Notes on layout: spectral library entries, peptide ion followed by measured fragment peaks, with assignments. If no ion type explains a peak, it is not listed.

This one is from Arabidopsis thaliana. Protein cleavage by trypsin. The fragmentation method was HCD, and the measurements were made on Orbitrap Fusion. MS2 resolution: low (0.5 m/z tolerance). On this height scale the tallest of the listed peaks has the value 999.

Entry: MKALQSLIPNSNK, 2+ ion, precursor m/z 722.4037
mz:129.00 ab:507 y1-H2O
mz:147.06 ab:55 y1
mz:260.02 ab:139 b2
mz:261.10 ab:62 y2
mz:331.13 ab:200 b3
mz:348.11 ab:88 y3
mz:462.14 ab:70 y4
mz:542.22 ab:191 y5-NH3
mz:555.20 ab:52 b5-NH3
mz:559.24 ab:999 y5
mz:560.24 ab:156 y5 13C
mz:672.24 ab:122 y6
mz:754.35 ab:50 b7-H2O
mz:772.28 ab:74 b7
mz:872.44 ab:133 y8
mz:885.51 ab:100 b8
mz:983.39 ab:82 y9-NH3
mz:1000.63 ab:90 y9
mz:1113.59 ab:50 y10
mz:1184.63 ab:68 y11
Chance of being right: 0.99

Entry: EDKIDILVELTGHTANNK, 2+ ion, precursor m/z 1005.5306
mz:227.01 ab:546 b2-H2O
mz:373.14 ab:461 b3
mz:446.15 ab:529 y4
mz:486.11 ab:678 b4
mz:583.17 ab:706 b5-H2O
mz:601.38 ab:999 b5
mz:684.16 ab:855 y6
mz:723.48 ab:457 b13-H2O++ or y7-H2O
mz:741.42 ab:798 y7
mz:1084.34 ab:696 y10
mz:1296.67 ab:483 y12
mz:1524.80 ab:469 y14
Chance of being right: 0.99

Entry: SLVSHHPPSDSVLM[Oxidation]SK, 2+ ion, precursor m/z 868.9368
mz:147.05 ab:106 y1
mz:173.14 ab:183 a2
mz:201.09 ab:249 b2
mz:234.16 ab:353 y2
mz:300.09 ab:143 b3
mz:381.18 ab:251 y3
mz:387.17 ab:105 b4
mz:494.17 ab:228 y4
mz:496.24 ab:504 a5
mz:506.25 ab:603 b5-H2O
mz:524.28 ab:536 b5
mz:529.21 ab:127 b10++
mz:572.78 ab:190 b11++
mz:607.23 ab:106 y11++
mz:622.32 ab:195 b12++
mz:633.29 ab:944 a6
mz:643.32 ab:271 b6-H2O
mz:661.30 ab:999 b6
mz:678.86 ab:191 b13++
mz:979.35 ab:158 y9
mz:1076.54 ab:984 y10
mz:1144.56 ab:136 b11
mz:1213.56 ab:168 y11
mz:1243.47 ab:159 b12
mz:1356.78 ab:148 b13
Chance of being right: 0.99